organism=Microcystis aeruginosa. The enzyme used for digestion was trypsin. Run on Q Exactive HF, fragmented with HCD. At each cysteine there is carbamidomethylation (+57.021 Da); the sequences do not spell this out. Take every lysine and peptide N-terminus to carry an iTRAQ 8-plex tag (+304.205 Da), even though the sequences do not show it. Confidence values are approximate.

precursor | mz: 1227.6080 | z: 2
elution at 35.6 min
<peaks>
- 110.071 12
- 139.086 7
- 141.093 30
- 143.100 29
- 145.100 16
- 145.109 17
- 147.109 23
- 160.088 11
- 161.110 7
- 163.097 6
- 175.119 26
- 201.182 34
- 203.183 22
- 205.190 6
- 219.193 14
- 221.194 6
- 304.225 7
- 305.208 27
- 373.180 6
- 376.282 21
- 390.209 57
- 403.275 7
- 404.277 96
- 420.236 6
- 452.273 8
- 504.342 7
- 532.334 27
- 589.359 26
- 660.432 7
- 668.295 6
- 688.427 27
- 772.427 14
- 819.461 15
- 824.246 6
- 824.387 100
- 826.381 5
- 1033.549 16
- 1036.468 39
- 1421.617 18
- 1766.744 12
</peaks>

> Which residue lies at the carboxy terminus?
That is arginine (R).

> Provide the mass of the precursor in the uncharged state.
First m/z − 1.00728, then × 2: 2453.201 Da.

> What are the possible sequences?
VQGVMVDFTHPDGVYDNTR, probability 0.99

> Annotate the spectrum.
| m/z | ion |
|---|---|
| 110.071 | immonium H |
| 175.119 | y1 |
| 373.180 | y3-NH3 |
| 376.282 | a1 |
| 390.209 | y3 |
| 404.277 | b1 |
| 504.342 | a2 |
| 532.334 | b2 |
| 589.359 | b3 |
| 660.432 | a4 |
| 668.295 | y5 |
| 688.427 | b4 |
| 819.461 | b5 |
| 824.387 | y7 |
| 1033.549 | b7 |
| 1036.468 | y9 |
| 1421.617 | y12 |
| 1766.744 | y15 |